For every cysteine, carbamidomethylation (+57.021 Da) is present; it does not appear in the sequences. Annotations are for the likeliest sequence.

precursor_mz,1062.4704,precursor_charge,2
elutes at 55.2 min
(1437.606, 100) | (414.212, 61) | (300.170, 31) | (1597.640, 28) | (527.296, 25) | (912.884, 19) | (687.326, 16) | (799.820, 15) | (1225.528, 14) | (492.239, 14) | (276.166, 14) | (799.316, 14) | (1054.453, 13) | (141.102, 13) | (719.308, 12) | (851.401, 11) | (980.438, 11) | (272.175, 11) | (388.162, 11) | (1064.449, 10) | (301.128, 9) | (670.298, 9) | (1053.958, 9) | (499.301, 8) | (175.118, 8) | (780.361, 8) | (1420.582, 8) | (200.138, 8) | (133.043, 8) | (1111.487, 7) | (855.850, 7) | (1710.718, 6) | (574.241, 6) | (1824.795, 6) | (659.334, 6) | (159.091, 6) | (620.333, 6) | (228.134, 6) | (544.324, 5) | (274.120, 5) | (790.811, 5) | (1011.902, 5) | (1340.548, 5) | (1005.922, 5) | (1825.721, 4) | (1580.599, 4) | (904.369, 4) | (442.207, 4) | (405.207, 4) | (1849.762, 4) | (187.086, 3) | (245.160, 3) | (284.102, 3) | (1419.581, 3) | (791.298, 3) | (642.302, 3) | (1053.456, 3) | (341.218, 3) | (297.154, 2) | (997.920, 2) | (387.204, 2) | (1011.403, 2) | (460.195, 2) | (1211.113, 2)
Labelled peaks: 175.118: y1; 276.166: y2; 405.207: y3; 492.239: y4; 620.333: y5; 780.361: y6; 851.401: y7; 980.438: y8; 1111.487: y9; 1225.528: y10; 1340.548: y11; 1437.606: y12; 719.308: y12++; 1597.640: y13; 799.316: y13++; 1710.718: y14; 912.884: y15++; 1005.922: y16++; 300.170: b2; 414.212: b3; 527.296: b4; 687.326: b5; 1419.581: y12-H2O; 1420.582: y12-NH3; 1580.599: y13-NH3; 790.811: y13-NH3++; 904.369: y15-NH3++; 670.298: b5-NH3; 272.175: a2; 499.301: a4; 659.334: a5; 1053.456: precursor-H2O++; 1053.958: precursor-NH3++; 200.138: int(NL-CO); 228.134: int(NL); 274.120: int(LC); 301.128: int(WN); 388.162: int(NLC); 574.241: int(WNLC); 133.043: imm. C(cam); 159.091: imm. W; 799.820: y13++ M+1; 1054.453: precursor-NH3++ M+1
Top hit: LWNLCPDNMEACKSETR (confident, 99%)
Mods: only the fixed ones | Elemental formula: C87H138N26O30S3 | Calculated monoisotopic mass: 2122.9234 Da | Precursor error: +1.3 ppm | Share of listed intensity explained: 87% | Bond coverage: 16 of 16 | Protein match: THO complex subunit 1 (THOC1, Q96FV9) | Position in protein: 441-457 | Order not fixed by the main ion series: none

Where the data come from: The biological material was derived from Homo sapiens. Experimental condition: extract: whole proteome; method: triplex SILAC (light/medium/heavy), basic reversed-phase fractionation, Q Exactive; silac mix: light lenalidomide 1 uM, medium lenalidomide 10 uM, heavy DMSO; fraction: 12. Proteins were proteolysed with trypsin. Peptides were fragmented with HCD.